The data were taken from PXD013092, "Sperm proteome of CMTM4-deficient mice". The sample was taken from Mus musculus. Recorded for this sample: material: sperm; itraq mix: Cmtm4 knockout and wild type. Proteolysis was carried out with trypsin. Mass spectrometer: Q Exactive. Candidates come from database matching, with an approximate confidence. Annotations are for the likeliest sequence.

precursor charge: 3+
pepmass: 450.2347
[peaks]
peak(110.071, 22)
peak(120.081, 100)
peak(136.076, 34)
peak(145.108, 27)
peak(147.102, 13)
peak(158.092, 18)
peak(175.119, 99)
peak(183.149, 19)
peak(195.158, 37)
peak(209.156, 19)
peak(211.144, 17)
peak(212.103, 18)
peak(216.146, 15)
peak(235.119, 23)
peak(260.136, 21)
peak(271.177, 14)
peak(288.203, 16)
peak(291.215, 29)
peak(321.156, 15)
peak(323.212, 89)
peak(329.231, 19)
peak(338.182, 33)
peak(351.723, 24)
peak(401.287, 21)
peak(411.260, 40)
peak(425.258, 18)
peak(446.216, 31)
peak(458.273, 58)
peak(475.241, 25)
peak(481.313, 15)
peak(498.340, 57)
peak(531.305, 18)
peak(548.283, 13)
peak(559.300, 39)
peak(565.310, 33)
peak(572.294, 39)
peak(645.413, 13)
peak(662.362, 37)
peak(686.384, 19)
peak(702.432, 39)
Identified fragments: 175.119: y1, 338.182: y2, 475.241: y3, 572.294: y4, 260.136: b1, 446.216: b2, 559.300: b3, 158.092: y1-NH3, 321.156: y2-NH3, 531.305: a3, 110.071: immonium H, 120.081: immonium F, 136.076: immonium Y, 145.108: intact tag
Peptide call: (+144.10)-DWLFAPHYR [secure]
Mods: an iTRAQ 4-plex tag on the N-terminus; Molecular formula: C63[13C]3H89N16[15N]O14; Cleavages seen: 7 of 8; Order not shown by the fragments: F4-A5